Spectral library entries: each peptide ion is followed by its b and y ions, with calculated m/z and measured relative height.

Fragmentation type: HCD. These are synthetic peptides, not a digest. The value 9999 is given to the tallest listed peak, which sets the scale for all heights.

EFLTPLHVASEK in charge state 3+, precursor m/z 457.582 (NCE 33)
880.489 → 1800 [y8] | 783.436 → 1999 [y7]
670.352 → 5698 [y6] | 533.293 → 3401 [y5]
491.272 → 3701 [y9²⁺] | 469.261 → 600 [b8²⁺]
440.748 → 9999 [y8²⁺] | 434.225 → 2800 [y4]
392.222 → 1600 [y7²⁺] | 363.187 → 1000 [y3]
335.680 → 4399 [y6²⁺] | 277.118 → 700 [b2]
276.155 → 400 [y2] | 147.113 → 1899 [y1]

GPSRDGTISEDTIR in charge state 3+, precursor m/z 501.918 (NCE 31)
871.427 → 300 [b9] | 833.436 → 800 [y7]
720.352 → 9999 [y6] | 675.336 → 1400 [y12²⁺]
671.311 → 4799 [b7] | 633.320 → 3601 [y5]
570.263 → 400 [b6] | 513.242 → 400 [b5]
504.278 → 4899 [y4] | 496.256 → 300 [y9²⁺]
436.217 → 400 [b9²⁺] | 417.222 → 100 [y7²⁺]
398.215 → 400 [b4] | 389.251 → 2099 [y3]
360.680 → 600 [y6²⁺] | 336.159 → 400 [b7²⁺]
288.203 → 400 [y2] | 257.124 → 100 [b5²⁺]
242.114 → 100 [b3] | 175.119 → 1500 [y1]
155.081 → 300 [b2]

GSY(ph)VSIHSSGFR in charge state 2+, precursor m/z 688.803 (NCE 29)
1232.546 → 400 [y10] | 1202.488 → 300 [b11]
989.516 → 2500 [y9] | 911.366 → 300 [b8]
890.448 → 8998 [y8] | 824.334 → 1500 [b7]
803.416 → 3000 [y7] | 690.332 → 9999 [y6]
687.275 → 400 [b6] | 660.293 → 1300 [y11²⁺]
616.777 → 1800 [y10²⁺] | 574.191 → 1200 [b5]
553.273 → 5200 [y5] | 495.262 → 1100 [y9²⁺]
487.159 → 2099 [b4] | 466.241 → 1300 [y4]
445.728 → 700 [y8²⁺] | 402.212 → 200 [y7²⁺]
388.090 → 5000 [b3] | 379.209 → 600 [y3]
345.670 → 400 [y6²⁺] | 322.187 → 200 [y2]
175.119 → 800 [y1] | 145.061 → 200 [b2]

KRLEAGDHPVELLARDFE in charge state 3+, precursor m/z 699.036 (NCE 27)
1188.626 → 3750 [y10] | 1091.573 → 1250 [y9]
992.505 → 5000 [y8] | 907.474 → 7499 [b8]
863.462 → 3750 [y7] | 770.416 → 3750 [b7]
750.378 → 2500 [y6] | 673.365 → 2500 [b12²⁺]
663.346 → 2500 [y11²⁺] | 637.294 → 2500 [y5]
616.823 → 5000 [b11²⁺] | 594.817 → 8749 [y10²⁺]
552.301 → 5000 [b10²⁺] | 502.767 → 2500 [b9²⁺]
454.241 → 9999 [b8²⁺] | 148.060 → 1250 [y1]

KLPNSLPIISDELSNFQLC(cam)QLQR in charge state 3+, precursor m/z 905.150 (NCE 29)
1420.805 → 1000 [b13] | 1307.721 → 2666 [b12]
1293.637 → 5331 [y10] | 1236.631 → 1333 [y21²⁺]
1206.605 → 3332 [y9] | 1178.678 → 1000 [b11]
1092.562 → 4665 [y8] | 1063.651 → 1000 [b10]
976.619 → 3667 [b9] | 945.493 → 7997 [y7]
884.978 → 1000 [b16²⁺] | 863.535 → 3999 [b8]
817.435 → 8334 [y6] | 811.443 → 1000 [b15²⁺]
704.351 → 9999 [y5] | 653.398 → 5331 [b6]
544.320 → 3667 [y4] | 488.813 → 666 [b9²⁺]
416.262 → 3667 [y3] | 375.729 → 666 [b7²⁺]
303.178 → 3667 [y2] | 242.186 → 1000 [b2]
175.119 → 3999 [y1]